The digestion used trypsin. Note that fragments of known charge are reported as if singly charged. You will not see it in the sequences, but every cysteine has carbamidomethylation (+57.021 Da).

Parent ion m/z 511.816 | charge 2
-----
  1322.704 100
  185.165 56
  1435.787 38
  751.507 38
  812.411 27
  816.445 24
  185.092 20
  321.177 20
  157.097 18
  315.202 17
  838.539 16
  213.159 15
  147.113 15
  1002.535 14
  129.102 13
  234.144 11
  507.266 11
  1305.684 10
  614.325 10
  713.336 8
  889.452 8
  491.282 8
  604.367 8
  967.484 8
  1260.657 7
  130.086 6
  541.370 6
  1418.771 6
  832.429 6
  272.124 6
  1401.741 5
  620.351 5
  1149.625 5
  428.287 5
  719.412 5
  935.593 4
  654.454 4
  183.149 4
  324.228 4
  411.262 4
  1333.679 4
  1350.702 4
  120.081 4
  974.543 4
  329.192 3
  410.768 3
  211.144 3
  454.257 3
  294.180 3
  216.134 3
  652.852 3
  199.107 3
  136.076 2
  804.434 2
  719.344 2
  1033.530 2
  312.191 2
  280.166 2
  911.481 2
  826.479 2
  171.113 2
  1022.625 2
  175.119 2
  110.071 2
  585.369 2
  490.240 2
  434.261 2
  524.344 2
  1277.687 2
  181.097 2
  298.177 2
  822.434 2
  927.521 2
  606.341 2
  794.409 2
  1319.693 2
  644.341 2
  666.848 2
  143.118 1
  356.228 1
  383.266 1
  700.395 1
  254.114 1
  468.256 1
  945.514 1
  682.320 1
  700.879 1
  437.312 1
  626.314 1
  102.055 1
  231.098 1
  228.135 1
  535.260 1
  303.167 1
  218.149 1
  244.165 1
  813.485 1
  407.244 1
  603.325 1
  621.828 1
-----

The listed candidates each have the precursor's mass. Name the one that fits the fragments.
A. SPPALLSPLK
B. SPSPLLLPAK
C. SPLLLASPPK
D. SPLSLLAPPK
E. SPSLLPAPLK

SPSPLLLPAK, candidate B. Count the b and y ions that match: 4 for A, 11 for B, 8 for C, 6 for D and 7 for E.

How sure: 99%
Assignments: [(129.102, "y1-H2O"), (130.086, "y1-NH3"), (147.113, "y1"), (157.097, "a2"), (185.092, "b2"), (218.149, "y2"), (254.114, "b3-H2O"), (272.124, "b3"), (298.177, "y3-NH3"), (315.202, "y3"), (324.228, "int. PLL"), (410.768, "y8-H2O++"), (411.262, "y4-NH3"), (428.287, "y4"), (437.312, "int. PLLL"), (524.344, "y5-NH3"), (541.370, "y5"), (654.454, "y6"), (751.507, "y7"), (838.539, "y8"), (935.593, "y9"), (1022.625, "precursor")]